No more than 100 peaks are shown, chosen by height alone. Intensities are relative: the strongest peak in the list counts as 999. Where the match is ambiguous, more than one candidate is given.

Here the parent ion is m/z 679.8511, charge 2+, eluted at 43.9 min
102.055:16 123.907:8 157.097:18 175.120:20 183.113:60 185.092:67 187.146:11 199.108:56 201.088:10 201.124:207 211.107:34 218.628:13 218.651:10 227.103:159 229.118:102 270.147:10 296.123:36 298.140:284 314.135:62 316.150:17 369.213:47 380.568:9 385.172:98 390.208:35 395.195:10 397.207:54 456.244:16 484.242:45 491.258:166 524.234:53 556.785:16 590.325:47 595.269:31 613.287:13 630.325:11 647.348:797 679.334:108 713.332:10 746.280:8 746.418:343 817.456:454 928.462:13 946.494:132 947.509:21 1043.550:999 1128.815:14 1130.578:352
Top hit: EVSPEAVGVTSQR [99%]
Modifications: none | Molecular formula: C56H95N17O22 | Monoisotopic mass: 1357.6838 Da | Precursor mass error: +2.9 ppm | Taxon: Homo sapiens | Order taken from the database: E1-V2, S11-Q12
Peak annotations: a1+ = 102.055; int. VG = 157.097; y1+ = 175.120; int. SP = 185.092; int. PE-CO = 199.108; int. EA = 201.088; a2+ = 201.124; b2-H2O+ = 211.107; int. PE = 227.103; b2+ = 229.118; int. SPE-H2O = 296.123; b3-H2O+ = 298.140; int. SPE = 314.135; b3+ = 316.150; int. SPEA = 385.172; y3+ = 390.208; b4-H2O+ = 395.195; int. PEAV = 397.207; y4+ = 491.258; b5-H2O+ = 524.234; y11-H2O++ = 556.785; y5+ = 590.325; b6-H2O+ = 595.269; b6+ = 613.287; y6-NH3+ = 630.325; y6+ = 647.348; y7+ = 746.418; y8+ = 817.456; y9+ = 946.494; y10+ = 1043.550; y11+ = 1130.578

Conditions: Taxon: Homo sapiens. Experimental condition: extract: MHC class I immunoprecipitated peptides. The peptides were analyzed without enzymatic digestion. MS instrument: orbitrap.